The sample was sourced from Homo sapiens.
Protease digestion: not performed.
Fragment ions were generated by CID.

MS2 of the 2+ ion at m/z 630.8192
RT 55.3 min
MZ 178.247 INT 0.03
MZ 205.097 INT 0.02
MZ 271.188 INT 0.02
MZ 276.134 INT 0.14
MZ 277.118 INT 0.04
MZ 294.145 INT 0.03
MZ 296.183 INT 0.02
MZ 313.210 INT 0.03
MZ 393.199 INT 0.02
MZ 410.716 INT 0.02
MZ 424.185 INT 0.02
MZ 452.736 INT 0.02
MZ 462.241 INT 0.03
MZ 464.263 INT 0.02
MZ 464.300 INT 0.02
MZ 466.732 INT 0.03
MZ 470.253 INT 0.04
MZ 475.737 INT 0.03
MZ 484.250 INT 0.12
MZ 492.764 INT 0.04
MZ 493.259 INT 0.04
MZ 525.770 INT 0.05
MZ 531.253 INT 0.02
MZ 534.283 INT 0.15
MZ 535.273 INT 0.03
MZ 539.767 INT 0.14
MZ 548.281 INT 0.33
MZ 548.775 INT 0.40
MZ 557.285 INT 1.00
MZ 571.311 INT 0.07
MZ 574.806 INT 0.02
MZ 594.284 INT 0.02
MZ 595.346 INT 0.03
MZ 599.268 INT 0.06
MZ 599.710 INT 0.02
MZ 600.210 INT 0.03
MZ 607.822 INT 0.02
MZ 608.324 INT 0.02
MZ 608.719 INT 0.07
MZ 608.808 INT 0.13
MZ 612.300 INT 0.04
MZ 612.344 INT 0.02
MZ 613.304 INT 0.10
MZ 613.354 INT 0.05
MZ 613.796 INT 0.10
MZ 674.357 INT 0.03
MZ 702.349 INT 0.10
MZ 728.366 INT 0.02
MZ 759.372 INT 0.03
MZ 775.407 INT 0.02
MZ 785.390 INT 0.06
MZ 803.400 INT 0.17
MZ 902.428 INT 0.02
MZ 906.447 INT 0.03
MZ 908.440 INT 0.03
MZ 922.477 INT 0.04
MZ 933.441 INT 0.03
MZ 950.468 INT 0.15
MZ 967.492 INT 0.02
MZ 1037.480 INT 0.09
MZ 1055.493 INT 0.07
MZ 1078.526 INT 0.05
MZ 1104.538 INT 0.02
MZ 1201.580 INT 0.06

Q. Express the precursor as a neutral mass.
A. Multiplying (m/z − 1.00728) by 2 gives a neutral mass of 1259.624 Da.

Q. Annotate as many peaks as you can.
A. y2-H2O (276.13), y2-NH3 (277.12), y2 (294.15), b2-NH3 (296.18), b2 (313.21), b6^2 (410.72), y3-NH3 (424.19), b7-NH3^2 (475.74), b7^2 (484.25), b8-NH3^2 (539.77), b8^2 (548.28), b4-NH3 (571.31), b5-NH3 (702.35), b6-NH3 (803.40), b7-NH3 (950.47), b7 (967.49), b8-NH3 (1078.53), y8 (1104.54)

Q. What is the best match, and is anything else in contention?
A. RRFQMTFQF
Match probability: 99%
Alternatives: n/a